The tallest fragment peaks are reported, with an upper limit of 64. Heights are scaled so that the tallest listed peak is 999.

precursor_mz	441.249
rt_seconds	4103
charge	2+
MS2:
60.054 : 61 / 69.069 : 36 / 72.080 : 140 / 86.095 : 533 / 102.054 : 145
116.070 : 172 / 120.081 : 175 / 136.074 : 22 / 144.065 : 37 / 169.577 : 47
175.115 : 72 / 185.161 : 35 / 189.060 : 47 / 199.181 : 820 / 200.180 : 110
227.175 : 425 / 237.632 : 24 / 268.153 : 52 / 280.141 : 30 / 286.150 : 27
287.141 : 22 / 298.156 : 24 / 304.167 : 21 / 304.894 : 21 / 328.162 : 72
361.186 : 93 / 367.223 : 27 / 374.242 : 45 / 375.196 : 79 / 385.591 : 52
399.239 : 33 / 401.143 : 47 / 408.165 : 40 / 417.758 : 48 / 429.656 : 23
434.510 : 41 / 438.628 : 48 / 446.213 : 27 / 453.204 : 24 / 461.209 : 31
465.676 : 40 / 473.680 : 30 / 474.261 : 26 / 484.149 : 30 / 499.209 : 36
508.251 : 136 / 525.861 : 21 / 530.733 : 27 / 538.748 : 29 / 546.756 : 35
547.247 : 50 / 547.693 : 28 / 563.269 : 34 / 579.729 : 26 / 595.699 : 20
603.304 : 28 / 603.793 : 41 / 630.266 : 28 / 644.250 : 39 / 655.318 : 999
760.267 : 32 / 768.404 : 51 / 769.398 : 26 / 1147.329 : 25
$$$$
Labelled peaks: 304.167 y2 | 361.186 y3 | 508.251 y4 | 655.318 y5 | 328.162 y5++ | 768.404 y6 | 227.175 b2 | 374.242 b3 | 286.150 y2-H2O | 199.181 a2 | 86.095 imm L/I | 102.054 imm E | 120.081 imm F
Best hit: LIFFGER
Reliability: 0.98
Mods: none
Formula: C43H64N10O10
Intensity explained: 63%
Bonds covered: 5 of 6
Protein's organism: Haloferax mediterranei
Residues the ladder does not order: E6-R7

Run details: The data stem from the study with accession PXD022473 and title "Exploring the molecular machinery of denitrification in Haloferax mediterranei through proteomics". In terms of species, the sample is from Haloferax mediterranei ATCC 33500. Recorded for this sample: strain: R-4 (ATCC 33500); material: membrane fraction (detergent micelles); genotype: wild type; treatment: anaerobic with 50 mM nitrate (denitrifying); time: 6 days anaerobic incubation; medium: 20% salt water with 0.5% yeast extract; extract: Triton X-100 solubilised membrane proteins; method: reversed-phase peptide LC, positive ESI QTOF, Auto MS/MS. Protein digestion was performed with trypsin. Fragmentation used: CID.